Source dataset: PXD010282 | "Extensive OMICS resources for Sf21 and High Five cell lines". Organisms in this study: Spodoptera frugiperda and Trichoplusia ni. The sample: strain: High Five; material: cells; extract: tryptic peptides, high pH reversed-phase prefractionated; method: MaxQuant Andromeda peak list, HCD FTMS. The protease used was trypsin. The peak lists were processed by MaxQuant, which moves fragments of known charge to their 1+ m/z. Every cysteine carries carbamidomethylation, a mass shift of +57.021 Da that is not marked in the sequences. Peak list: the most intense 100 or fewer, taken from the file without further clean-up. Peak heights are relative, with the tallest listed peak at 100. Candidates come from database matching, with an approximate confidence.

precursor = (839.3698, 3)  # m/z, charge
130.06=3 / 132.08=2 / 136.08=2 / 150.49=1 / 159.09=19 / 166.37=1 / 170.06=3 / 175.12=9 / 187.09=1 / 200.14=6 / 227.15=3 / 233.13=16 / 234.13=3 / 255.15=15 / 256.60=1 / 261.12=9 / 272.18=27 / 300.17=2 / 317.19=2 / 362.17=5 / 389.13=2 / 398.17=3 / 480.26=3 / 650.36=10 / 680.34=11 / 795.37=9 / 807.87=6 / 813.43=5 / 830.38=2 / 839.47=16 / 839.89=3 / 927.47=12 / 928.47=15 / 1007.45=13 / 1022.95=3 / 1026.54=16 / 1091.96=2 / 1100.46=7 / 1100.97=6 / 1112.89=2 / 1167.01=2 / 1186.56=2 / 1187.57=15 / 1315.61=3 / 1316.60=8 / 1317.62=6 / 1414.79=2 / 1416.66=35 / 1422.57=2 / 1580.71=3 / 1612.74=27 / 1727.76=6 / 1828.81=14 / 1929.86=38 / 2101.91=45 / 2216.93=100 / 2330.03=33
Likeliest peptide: WLDGDTTDYTQGRPDDNEYVR
P(correct): 99%
Modifications: none | Chemical formula: C107H154N30O41 | Cleavages seen: 12 of 20 | Source protein: Uncharacterized protein LOC113498263 (LOC113498263, A0A7E5W065) | Residues: 1436-1456 | Protein's organism: Trichoplusia ni | Observed mass: 2515.088 Da | Order not shown by the fragments: Y9-R13, P14-D15, N17-V20
Fragment assignments: 2216.93 y19+; 2101.91 y18+; 1929.86 y16+; 2330.03 y20+; 272.18 a2+; 1612.74 y13+; 159.09 imm. W; 1828.81 y15+; 1007.45 y8+; 680.34 y5+; 175.12 y1+; 795.37 y6+; 1100.46 y19-NH3++; 1727.76 y14+; 1022.95 y17++; 136.08 imm. Y; 300.17 b2+